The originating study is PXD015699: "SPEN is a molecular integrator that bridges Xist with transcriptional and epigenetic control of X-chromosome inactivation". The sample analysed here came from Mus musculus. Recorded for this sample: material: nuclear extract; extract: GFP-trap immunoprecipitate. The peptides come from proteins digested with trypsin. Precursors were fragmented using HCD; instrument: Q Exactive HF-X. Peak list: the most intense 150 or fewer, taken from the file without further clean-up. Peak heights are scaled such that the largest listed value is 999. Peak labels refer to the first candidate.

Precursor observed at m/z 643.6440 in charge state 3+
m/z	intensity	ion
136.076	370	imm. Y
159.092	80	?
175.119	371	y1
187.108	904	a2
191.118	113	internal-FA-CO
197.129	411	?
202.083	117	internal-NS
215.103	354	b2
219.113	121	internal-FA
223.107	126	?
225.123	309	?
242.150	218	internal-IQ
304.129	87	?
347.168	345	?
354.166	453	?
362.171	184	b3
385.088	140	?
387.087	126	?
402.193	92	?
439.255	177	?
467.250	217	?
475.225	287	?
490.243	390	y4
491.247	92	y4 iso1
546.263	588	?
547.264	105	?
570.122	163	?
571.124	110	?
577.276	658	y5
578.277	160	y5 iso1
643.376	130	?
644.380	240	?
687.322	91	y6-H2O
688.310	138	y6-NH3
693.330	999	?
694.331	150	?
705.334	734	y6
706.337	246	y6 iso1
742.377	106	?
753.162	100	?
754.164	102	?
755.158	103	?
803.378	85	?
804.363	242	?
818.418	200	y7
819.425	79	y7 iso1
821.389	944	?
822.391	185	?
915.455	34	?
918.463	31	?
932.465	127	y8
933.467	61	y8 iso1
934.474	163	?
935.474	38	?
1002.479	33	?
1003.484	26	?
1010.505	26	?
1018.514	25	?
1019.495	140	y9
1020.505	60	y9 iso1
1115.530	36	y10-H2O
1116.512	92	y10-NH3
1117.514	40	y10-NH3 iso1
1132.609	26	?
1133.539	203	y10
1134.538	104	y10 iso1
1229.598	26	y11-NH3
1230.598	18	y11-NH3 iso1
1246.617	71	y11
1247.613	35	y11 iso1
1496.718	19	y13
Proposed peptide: DVFASYLNSNIQSPSMR
Confidence: 0.99
Elemental formula: C83H129N23O28S
Error: +0.2 ppm
Cleavages seen: 12 of 16
Protein's organism: Mus musculus
Neutral mass: 1927.910 Da